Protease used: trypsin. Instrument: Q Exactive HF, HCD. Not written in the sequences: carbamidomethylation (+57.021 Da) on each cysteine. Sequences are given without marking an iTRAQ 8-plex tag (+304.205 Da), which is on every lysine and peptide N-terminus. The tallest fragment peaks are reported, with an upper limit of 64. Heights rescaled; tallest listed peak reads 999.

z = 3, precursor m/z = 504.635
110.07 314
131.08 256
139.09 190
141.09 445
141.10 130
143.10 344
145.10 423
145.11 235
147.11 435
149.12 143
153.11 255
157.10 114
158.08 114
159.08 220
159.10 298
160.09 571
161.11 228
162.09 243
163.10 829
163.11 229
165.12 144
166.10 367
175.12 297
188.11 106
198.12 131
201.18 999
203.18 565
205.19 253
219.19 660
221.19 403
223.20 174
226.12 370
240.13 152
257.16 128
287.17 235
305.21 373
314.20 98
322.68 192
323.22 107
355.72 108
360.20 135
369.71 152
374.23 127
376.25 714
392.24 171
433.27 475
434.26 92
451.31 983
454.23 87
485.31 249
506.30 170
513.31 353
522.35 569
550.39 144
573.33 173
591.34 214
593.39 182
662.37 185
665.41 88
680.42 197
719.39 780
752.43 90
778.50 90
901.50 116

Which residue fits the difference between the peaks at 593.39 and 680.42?
A gap of 87.03 fits serine (S), residue mass 87.03.

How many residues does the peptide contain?
The peptide is 10 residues long.

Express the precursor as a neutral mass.
The value is 1510.883 Da, the product of (m/z − 1.00728) and 3.

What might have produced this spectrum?
QASAGLSAAK (99%)

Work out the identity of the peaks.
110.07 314 unknown
131.08 256 unknown
139.09 190 unknown
141.09 445 unknown
141.10 130 unknown
143.10 344 unknown
145.10 423 unknown
145.11 235 unknown
147.11 435 unknown
149.12 143 unknown
153.11 255 unknown
157.10 114 unknown
158.08 114 unknown
159.08 220 unknown
159.10 298 unknown
160.09 571 unknown
161.11 228 unknown
162.09 243 unknown
163.10 829 unknown
163.11 229 unknown
165.12 144 unknown
166.10 367 unknown
175.12 297 unknown
188.11 106 unknown
198.12 131 unknown
201.18 999 unknown
203.18 565 unknown
205.19 253 unknown
219.19 660 unknown
221.19 403 unknown
223.20 174 unknown
226.12 370 unknown
240.13 152 unknown
257.16 128 unknown
287.17 235 unknown
305.21 373 cleaved tag
314.20 98 unknown
322.68 192 unknown
323.22 107 unknown
355.72 108 unknown
360.20 135 unknown
369.71 152 unknown
374.23 127 unknown
376.25 714 unknown
392.24 171 unknown
433.27 475 b1+
434.26 92 unknown
451.31 983 y1+
454.23 87 unknown
485.31 249 unknown
506.30 170 unknown
513.31 353 unknown
522.35 569 y2+
550.39 144 unknown
573.33 173 b3-H2O+
591.34 214 b3+
593.39 182 y3+
662.37 185 b4+
665.41 88 unknown
680.42 197 y4+
719.39 780 b5+
752.43 90 unknown
778.50 90 unknown
901.50 116 b7-H2O+

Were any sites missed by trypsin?
No site was missed.

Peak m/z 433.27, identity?
The annotation at m/z 433.27 is b1+, which stands for the first residue (Q), charge 1+.